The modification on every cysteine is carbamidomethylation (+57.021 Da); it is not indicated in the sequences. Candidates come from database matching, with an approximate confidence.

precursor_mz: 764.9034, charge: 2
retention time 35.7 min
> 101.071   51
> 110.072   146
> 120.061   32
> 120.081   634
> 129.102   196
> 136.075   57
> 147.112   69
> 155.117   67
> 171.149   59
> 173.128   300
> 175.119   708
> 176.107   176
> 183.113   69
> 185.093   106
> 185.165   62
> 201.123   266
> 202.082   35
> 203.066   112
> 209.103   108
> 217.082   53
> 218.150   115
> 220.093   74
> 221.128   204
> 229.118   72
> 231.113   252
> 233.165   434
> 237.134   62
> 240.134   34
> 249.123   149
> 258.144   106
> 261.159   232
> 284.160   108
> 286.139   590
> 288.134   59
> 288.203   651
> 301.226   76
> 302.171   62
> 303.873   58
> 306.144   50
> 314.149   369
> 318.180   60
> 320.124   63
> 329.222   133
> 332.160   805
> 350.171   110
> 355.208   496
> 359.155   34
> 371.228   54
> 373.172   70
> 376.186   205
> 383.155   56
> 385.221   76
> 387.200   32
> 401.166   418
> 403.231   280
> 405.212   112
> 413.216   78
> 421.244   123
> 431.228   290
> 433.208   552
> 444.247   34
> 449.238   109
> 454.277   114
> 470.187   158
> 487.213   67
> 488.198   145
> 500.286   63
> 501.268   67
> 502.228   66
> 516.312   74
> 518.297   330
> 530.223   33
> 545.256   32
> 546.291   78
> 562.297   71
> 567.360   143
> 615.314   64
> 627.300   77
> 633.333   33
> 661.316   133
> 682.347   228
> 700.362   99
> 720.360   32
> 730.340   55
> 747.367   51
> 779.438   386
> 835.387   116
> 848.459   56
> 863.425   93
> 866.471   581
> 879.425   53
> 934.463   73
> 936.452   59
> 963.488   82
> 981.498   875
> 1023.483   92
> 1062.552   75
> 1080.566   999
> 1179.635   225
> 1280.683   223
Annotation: 1080.566 = y10, 981.498 = y9, 332.160 = b3-18, 120.081 = immonium F, 866.471 = y8, 355.208 = y3, 779.438 = y7, 431.228 = b4-18, 201.123 = y2-17, 231.113 = b2-18, 1179.635 = y11, 1280.683 = y12, 221.128 = a2, 129.102 = y1-18, 249.123 = b2, 110.072 = immonium H, 567.360 = y5, 421.244 = a4, 218.150 = y2, 454.277 = y4, 203.066 = internal DS, 350.171 = b3, 449.238 = b4, 284.160 = internal TTV-18, 209.103 = internal HA, 185.093 = internal SP, 963.488 = y9-18, 1062.552 = y10-18, 229.118 = internal DL, 562.297 = internal PDLVH, 147.112 = y1, 237.134 = internal VH, 302.171 = internal TTV, 848.459 = y8-18, 633.333 = internal PDLVHA
Call: FTTVVDSPDLVHAK (99%)
Modifications: none
Elemental formula: C69H109N17O22
Calculated mass: 1527.7933 Da
Explained intensity: 48%
Cleavages seen: 11 of 13
Protein match: Nebulin-related-anchoring protein (NRAP, Q86VF7)
Position in protein: 1456-1469
Species: Homo sapiens
Stretches of unproven order: F1-T2, P8-D9

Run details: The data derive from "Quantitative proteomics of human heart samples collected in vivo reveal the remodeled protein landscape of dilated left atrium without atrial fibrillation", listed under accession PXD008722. The sample originates from Homo sapiens. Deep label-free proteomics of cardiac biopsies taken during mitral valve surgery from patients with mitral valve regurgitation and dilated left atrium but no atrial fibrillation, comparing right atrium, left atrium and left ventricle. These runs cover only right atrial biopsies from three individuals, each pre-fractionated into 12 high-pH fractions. Recorded for this sample: material: right atrium biopsy; clinical group: mitral valve regurgitation; fraction: 12. Proteins were proteolysed with trypsin. Setup: Q Exactive, HCD.